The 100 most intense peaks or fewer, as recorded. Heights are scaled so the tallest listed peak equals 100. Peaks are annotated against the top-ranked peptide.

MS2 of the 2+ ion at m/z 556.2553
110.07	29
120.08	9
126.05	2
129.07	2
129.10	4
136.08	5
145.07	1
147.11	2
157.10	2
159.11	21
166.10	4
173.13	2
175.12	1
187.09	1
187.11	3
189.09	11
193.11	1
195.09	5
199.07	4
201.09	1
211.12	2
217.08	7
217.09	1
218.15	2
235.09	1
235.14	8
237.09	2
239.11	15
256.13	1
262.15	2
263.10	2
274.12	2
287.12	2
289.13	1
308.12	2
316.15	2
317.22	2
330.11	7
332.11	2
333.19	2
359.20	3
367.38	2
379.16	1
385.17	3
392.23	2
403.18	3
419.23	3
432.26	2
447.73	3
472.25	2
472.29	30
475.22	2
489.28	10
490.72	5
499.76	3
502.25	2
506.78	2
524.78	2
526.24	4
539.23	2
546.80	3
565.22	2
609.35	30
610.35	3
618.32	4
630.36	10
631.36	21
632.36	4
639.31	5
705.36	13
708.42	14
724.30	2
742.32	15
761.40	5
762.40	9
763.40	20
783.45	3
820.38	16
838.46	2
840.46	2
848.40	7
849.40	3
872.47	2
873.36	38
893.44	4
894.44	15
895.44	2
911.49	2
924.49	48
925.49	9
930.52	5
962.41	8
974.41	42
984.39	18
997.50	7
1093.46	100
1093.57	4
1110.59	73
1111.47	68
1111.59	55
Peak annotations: immonium F at 120.08 | y1+ at 175.12 | y2+ at 262.15 | b3-H2O+ at 274.12 | y3+ at 333.19 | y4+ at 432.26 | y5-NH3+ at 472.25 | y9-H2O++ at 475.22 | y5+ at 489.28 | y6+ at 618.32 | y7+ at 705.36 | y8+ at 820.38
Match: GSFDSEGVASR (0.90)
PTMs: none
Elemental formula: C45H70N14O19
Calculated mass: 1110.4942 Da
Mass error: +1.7 ppm
Explained intensity: 7%
Backbone bonds with an ion: 8 of 10
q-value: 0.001
Protein: Protein cordon-bleu (COBL, O75128)
Probable second peptide in the scan: SVSEVHPSRL, charge 2, m/z 555.80; its peaks: b2+ at 187.11 | b4+ at 403.18 | y4+ at 472.29 | b5+ at 502.25 | y5+ at 609.35 | b6+ at 639.31 | y6+ at 708.42 | y8+ at 924.49

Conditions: Derived from Homo sapiens. There was no protease digestion in this experiment. Note that the instrument was Orbitrap Ascend.